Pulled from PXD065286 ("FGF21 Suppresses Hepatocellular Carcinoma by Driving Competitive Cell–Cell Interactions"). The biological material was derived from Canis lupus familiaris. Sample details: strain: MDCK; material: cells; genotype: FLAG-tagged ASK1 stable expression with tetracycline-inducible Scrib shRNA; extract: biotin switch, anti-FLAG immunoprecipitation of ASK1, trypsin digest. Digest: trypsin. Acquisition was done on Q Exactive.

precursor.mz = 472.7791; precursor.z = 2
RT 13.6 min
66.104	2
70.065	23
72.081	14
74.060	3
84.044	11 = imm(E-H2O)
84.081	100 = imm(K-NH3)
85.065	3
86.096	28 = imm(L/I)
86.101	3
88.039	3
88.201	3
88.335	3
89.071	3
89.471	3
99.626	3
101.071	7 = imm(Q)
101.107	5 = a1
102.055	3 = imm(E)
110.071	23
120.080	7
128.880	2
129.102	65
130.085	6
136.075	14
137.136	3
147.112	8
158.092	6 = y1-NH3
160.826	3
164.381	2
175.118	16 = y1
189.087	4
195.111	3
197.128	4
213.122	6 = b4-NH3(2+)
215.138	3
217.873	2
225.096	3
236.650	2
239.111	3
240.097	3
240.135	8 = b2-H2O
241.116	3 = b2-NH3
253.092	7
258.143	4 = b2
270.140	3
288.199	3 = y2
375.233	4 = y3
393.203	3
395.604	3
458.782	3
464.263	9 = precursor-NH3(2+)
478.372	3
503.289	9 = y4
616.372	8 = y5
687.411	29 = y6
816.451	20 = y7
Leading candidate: KEALQSLR
Posterior probability: 0.99
PTMs: none
Elemental formula: C40H73N13O13
Calculated mass: 943.5451 Da
Explained intensity: 53%
Cleavages seen: 7 of 7
Protein: Golgin A3 (GOLGA3, A0A8C0PBI3)
Protein positions: 112-119
Neutral mass: 943.544 Da
Stretches of unproven order: none